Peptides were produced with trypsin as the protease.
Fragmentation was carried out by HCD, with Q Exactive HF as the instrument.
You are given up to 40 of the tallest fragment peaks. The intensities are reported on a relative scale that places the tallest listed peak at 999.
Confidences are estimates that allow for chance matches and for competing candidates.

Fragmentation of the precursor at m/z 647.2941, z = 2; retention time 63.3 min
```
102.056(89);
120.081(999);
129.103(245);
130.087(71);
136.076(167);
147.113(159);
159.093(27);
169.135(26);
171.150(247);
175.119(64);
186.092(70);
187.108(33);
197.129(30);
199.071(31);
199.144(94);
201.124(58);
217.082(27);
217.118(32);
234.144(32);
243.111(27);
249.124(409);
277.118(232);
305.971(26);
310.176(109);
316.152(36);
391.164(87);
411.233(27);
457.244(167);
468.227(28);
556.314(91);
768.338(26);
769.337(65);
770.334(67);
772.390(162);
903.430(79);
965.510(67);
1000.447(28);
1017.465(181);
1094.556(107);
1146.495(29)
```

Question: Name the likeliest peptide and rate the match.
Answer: FENMSEVFYK 99%

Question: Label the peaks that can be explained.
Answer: 120.081 = immonium F, 249.124 = a2, 129.103 = y1-H2O, 277.118 = b2, 1017.465 = y8, 457.244 = y3, 136.076 = immonium Y, 772.390 = y6, 147.113 = y1, 310.176 = y2, 556.314 = y4, 102.056 = immonium E, 391.164 = b3, 903.430 = y7, 130.087 = y1-NH3, 316.152 = SEV internal, 199.071 = SE-H2O internal, 1000.447 = y8-NH3, 217.082 = SE internal

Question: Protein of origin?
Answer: Transcriptional regulator, ArsR family (CD630_05590, Q189A5), residues 110 to 119.

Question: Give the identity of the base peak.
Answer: Peak at m/z 120.081, assigned immonium F: the immonium ion of phenylalanine.